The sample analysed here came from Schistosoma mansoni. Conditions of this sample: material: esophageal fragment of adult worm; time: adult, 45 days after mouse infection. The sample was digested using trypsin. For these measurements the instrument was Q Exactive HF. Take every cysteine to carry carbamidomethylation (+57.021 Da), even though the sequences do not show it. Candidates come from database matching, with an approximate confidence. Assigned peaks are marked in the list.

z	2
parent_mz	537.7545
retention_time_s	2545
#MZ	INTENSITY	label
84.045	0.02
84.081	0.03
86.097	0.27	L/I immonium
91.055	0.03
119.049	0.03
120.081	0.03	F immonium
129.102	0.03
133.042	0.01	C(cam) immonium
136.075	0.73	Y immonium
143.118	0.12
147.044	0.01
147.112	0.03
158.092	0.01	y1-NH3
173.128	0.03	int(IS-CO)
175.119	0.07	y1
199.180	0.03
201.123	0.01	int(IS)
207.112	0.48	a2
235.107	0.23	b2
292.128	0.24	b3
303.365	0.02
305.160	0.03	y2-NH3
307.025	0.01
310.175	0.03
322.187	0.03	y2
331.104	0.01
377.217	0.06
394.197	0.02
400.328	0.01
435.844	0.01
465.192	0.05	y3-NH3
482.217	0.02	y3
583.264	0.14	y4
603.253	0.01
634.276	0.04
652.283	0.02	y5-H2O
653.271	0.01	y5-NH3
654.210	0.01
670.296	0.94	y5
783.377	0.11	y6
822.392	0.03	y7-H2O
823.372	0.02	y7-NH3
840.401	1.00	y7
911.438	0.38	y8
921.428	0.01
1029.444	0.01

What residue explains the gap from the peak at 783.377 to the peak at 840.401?
Spacing 57.024 -> glycine (G), residue mass 57.021.

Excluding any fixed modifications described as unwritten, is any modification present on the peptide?
No.

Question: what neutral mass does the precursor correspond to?
It comes to 1073.494 Da, via (m/z − 1.00728) × 2.

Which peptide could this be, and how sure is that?
YAGISTCFR, probability 99%

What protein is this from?
serine--tRNA ligase (G4VIZ9), residues 303 to 311.

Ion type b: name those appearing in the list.
b2 and b3.

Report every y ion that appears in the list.
y1, y2, y3, y4, y5, y6, y7 and y8.